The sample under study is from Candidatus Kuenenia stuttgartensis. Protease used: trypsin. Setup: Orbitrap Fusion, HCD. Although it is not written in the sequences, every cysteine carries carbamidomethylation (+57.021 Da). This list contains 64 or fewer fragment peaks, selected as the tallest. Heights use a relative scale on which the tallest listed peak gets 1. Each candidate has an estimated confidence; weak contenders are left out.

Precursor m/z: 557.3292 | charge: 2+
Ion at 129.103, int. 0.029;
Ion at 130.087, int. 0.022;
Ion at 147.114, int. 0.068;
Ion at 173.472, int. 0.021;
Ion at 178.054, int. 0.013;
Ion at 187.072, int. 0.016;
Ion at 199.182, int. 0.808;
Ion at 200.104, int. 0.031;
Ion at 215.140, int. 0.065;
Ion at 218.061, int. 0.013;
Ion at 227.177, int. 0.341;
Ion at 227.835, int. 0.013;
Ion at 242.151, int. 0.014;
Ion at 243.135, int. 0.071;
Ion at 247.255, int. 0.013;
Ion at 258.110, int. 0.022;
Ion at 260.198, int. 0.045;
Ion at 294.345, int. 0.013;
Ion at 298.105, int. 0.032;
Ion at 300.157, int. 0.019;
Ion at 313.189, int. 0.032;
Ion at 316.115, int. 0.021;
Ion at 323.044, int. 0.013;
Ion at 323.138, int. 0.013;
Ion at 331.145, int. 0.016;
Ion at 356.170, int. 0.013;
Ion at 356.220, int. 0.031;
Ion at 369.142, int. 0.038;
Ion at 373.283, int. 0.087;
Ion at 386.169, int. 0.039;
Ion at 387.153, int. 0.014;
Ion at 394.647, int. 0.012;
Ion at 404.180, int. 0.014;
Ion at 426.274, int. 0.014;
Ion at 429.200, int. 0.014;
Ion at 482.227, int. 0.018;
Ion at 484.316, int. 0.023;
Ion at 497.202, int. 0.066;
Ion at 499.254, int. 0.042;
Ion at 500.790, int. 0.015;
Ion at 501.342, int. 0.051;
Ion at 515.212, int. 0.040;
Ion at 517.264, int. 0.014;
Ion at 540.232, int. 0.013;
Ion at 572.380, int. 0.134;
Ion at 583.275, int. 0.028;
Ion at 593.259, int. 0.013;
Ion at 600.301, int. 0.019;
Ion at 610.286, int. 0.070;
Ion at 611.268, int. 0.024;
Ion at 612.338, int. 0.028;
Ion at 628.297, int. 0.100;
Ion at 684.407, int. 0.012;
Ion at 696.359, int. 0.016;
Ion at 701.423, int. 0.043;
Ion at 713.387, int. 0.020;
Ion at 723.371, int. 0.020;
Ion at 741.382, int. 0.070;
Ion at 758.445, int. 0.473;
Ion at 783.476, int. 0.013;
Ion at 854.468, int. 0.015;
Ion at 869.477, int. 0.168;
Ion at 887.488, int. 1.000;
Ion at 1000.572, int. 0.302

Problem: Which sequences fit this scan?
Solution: ILEGEAQLLK - very strong, 99%

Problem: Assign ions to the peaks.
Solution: y1 at 147.114, y2 at 260.198, y3 at 373.283, y4 at 501.342, y5 at 572.380, y6 at 701.423, y7 at 758.445, y8 at 887.488, y9 at 1000.572, y9++ at 500.790, b2 at 227.177, b3 at 356.220, b7 at 741.382, b8 at 854.468, y1-H2O at 129.103, y1-NH3 at 130.087, y4-NH3 at 484.316, y8-H2O at 869.477, b7-H2O at 723.371, a2 at 199.182, a7 at 713.387, int(EG) at 187.072, int(AQ) at 200.104, int(LE-CO) at 215.140, int(QL) at 242.151, int(LE) at 243.135, int(GEA) at 258.110, int(EGE-H2O) at 298.105, int(LEG) at 300.157, int(AQL) at 313.189, int(EGE) at 316.115, int(GEAQ) at 386.169, int(EGEA) at 387.153, int(AQLL) at 426.274, int(LEGE) at 429.200

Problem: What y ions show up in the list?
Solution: y1, y2, y3, y4, y5, y6, y7, y8 and y9.

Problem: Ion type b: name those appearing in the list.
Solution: b2, b3, b7 and b8.

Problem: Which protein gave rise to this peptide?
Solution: Similar to catabolite gene activator (CAMP receptor protein, cAMP-regulatory protein) (crp, Q1PVG3, Kuenenia stuttgartiensis), residues 25 to 34.